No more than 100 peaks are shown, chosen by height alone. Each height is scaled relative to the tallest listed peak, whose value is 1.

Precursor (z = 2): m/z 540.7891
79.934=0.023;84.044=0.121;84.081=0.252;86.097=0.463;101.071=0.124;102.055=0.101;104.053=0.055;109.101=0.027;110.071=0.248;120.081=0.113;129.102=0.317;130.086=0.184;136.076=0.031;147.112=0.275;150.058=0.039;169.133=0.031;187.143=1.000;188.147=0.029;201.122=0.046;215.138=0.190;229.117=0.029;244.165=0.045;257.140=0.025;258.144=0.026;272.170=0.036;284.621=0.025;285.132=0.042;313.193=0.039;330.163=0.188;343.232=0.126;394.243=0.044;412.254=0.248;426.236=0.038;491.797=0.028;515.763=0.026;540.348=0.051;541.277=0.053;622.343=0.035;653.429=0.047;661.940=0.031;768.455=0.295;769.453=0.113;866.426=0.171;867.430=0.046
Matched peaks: 147.112: y1 | 343.232: y3 | 866.426: y7 | 215.138: b2 | 330.163: b3 | 129.102: y1-H2O | 130.086: y1-NH3 | 412.254: y4-H3PO4 | 653.429: y6-H3PO4 | 768.455: y7-H3PO4 | 187.143: a2 | 491.797: precursor-H3PO4++ | 201.122: internal LD-CO | 229.117: internal LD | 84.081: imm K-NH3 | 86.097: imm L/I | 188.147: a2 M+1 | 769.453: y7-H3PO4 M+1 | 867.430: y7 M+1
Rank 1: TLDLKS[Phospho]PVK, almost certain, 99%
Mods: phosphorylation on S6
Monoisotopic mass: 1079.5628 Da
Precursor mass error: +0.8 ppm
Matched intensity: 74%
Bonds covered: 4 of 8
Observed mass: 1079.564 Da
Order not fixed by the main ion series: T1-L2, L4-S6, P7-V8

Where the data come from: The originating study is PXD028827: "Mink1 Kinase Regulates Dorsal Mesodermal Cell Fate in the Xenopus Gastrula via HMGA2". Organism: Xenopus tropicalis. Sample details: material: whole embryo lysate, soluble fraction; genotype: wild type; treatment: uninjected control; time: stage 12. The mass spectrometer was LTQ Orbitrap Elite.